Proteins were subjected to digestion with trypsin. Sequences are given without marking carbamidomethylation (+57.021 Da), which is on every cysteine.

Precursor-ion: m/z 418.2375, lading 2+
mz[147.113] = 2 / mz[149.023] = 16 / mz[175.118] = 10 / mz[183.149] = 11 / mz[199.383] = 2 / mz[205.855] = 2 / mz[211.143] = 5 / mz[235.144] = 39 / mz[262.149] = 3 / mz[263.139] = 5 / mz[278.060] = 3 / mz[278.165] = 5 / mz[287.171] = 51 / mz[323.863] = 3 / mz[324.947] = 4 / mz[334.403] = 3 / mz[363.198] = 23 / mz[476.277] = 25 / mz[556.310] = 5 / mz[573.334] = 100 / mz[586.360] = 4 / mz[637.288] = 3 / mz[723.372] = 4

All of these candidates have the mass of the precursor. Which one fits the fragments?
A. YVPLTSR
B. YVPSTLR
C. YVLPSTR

A
How many b and y ions match? 7 for A, 5 for B and 5 for C.

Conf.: 99%
What each peak is:
175.118 → y1
262.149 → y2
363.198 → y3
476.277 → y4
573.334 → y5
287.171 → y5++
263.139 → b2
278.165 → y5-H2O++
556.310 → b5-H2O
235.144 → a2
183.149 → int. PL-CO
211.143 → int. PL